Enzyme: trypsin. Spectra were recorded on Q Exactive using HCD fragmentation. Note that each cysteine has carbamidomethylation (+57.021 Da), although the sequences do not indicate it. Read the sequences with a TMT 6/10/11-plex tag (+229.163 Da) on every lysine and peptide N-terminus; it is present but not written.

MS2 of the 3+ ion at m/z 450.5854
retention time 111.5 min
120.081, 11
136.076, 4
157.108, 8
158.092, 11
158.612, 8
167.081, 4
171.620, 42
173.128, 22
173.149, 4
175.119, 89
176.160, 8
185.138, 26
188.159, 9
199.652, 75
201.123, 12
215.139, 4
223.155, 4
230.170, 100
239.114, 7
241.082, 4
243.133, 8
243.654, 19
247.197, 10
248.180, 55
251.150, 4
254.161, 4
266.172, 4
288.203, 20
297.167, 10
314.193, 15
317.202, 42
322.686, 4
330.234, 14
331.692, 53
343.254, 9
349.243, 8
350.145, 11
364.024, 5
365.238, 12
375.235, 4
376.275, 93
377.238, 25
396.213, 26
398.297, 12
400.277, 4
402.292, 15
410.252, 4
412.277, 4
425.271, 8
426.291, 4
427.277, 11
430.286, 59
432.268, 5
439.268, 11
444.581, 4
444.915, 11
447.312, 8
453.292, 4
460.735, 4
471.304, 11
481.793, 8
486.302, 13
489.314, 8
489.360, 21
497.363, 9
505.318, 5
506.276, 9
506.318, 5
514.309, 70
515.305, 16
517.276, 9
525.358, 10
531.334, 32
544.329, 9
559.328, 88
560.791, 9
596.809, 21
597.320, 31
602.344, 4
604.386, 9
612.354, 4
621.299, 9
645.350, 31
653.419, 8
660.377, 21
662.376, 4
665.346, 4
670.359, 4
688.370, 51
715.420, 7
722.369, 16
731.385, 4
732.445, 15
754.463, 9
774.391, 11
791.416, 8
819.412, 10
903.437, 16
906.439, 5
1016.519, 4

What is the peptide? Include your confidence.
1. SLEEMSLRR (almost certain)

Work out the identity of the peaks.
157.108 → y1-H2O
158.092 → y1-NH3
173.128 → int(SL-CO)
175.119 → y1
201.123 → int(SL)
215.139 → int(LE-CO)
230.170 → tag ion
243.133 → int(LE)
266.172 → y4++
314.193 → y2-NH3
317.202 → b1
322.686 → y5-H2O++
331.692 → y5++
396.213 → y6++
402.292 → a2
412.277 → b2-H2O
426.291 → y3-H2O
427.277 → y3-NH3
430.286 → b2
444.581 → parent-H2O+++
460.735 → y7++
514.309 → y4-NH3
517.276 → y8++
531.334 → y4
559.328 → b3
645.350 → y5-NH3
660.377 → a4
662.376 → y5
670.359 → b4-H2O
688.370 → b4
774.391 → y6-NH3
791.416 → y6
819.412 → b5
903.437 → y7-NH3
906.439 → b6
1016.519 → y8-NH3

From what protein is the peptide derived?
Unconventional myosin-XVIIIa (MYO18A, Q92614), residues 35 to 43.